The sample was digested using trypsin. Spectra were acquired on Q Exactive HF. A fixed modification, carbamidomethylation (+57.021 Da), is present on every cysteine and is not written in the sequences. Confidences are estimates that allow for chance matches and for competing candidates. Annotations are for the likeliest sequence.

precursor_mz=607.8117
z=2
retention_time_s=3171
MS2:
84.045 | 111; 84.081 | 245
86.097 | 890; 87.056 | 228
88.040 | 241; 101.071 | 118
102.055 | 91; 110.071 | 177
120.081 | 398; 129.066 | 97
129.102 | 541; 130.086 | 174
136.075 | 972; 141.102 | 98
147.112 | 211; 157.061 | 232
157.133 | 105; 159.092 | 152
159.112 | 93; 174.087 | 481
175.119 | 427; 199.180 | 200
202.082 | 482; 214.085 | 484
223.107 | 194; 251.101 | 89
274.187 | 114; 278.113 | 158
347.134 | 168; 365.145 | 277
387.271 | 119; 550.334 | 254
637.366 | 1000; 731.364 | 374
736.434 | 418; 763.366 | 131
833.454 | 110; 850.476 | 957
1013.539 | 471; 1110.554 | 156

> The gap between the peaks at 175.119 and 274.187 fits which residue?
Gap 99.068: valine (V), residue mass 99.068.

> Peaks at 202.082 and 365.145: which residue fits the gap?
The step is 163.063; tyrosine (Y) has residue mass 163.063 and matches it.

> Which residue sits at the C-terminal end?
R (arginine).

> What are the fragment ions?
175.119 y1+ +R; 274.187 y2+ +V; 387.271 y3+ +L; 550.334 y4+ +Y; 637.366 y5+ +S; 736.434 y6+ +V; 850.476 y7+ +N; 1013.539 y8+ +Y; 202.082 b2+ +NS; 365.145 b3+ +Y; 833.454 y7-NH3+; 347.134 b3-H2O+; 87.056 a1+; 174.087 a2+; 223.107 internal SY-CO; 251.101 internal SY; 278.113 internal YN; 86.097 imm. L/I; 136.075 imm. Y

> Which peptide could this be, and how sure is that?
NSYNVSYLVR
Match confidence: 99%

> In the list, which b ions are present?
b2 and b3.

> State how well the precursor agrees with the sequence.
The theoretical m/z is 607.8118, which gives an error of -0.2 ppm.

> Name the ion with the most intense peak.
The peak at m/z 637.366 is the ion y5+, which here means the last 5 residues (SYLVR), charge 1+.

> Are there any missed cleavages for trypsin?
Missed cleavages: none.